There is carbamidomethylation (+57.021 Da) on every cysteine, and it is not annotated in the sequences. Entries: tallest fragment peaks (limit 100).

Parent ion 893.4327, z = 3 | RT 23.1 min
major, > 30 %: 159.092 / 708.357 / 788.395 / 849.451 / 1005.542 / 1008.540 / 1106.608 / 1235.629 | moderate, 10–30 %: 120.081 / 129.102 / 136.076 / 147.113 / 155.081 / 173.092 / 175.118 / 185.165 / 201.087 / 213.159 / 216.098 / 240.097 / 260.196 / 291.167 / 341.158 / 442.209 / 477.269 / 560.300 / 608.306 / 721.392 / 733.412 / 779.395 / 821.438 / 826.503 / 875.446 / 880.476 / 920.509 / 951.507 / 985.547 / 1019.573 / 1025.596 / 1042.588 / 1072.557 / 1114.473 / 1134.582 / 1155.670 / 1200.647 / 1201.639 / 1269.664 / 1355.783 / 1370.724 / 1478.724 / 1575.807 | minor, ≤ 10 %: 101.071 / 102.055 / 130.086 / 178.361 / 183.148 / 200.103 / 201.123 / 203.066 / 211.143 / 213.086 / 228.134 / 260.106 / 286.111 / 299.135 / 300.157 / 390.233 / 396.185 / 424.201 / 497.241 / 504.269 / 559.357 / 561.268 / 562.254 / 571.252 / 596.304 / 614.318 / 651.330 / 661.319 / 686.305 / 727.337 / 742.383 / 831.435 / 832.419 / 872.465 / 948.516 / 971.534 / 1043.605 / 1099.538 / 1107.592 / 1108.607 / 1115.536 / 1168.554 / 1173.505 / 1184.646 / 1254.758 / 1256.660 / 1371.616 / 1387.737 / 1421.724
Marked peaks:
y1 +K	147.113
y2 +L	260.196
y7	733.412
y8 +F	880.476
y9 +A	951.507
y10 +G	1008.540
y11 +V	1107.592
y17++	875.446
b3 +NGN	286.111
b5 +IY	562.254
b10	1114.473
b12 +WA	1371.616
b12++	686.305
y1-H2O	129.102
y1-NH3	130.086
imm. Q	101.071
imm. E	102.055
imm. F	120.081
imm. Y	136.076
imm. W	159.092
Putative IDs:
1. NGNIYTHEGQWAAEVGAFGSTDLLK (99%)
Chemical formula: C119H176N32O39
Theoretical neutral mass: 2677.2772 Da
Mass error: -0.4 ppm
Explained intensity: 21%
Bonds covered: 12 of 24
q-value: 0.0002
Protein: Outer membrane protein OmpV (ompV, P06111)
Taxon: Vibrio cholerae
Order taken from the database: N1-N3, I4-Y5, T6-E8, G9-Q10, W11-A12, A13-E14, G19-L23

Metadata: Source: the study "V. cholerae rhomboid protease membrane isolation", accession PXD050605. Organism of origin: Vibrio cholerae O1 biovar El Tor str. N16961. Recorded for this sample: strain: N16961; material: membrane fraction; fraction: gel band 10. Proteins were digested with trypsin. Data were collected on Orbitrap Fusion Lumos.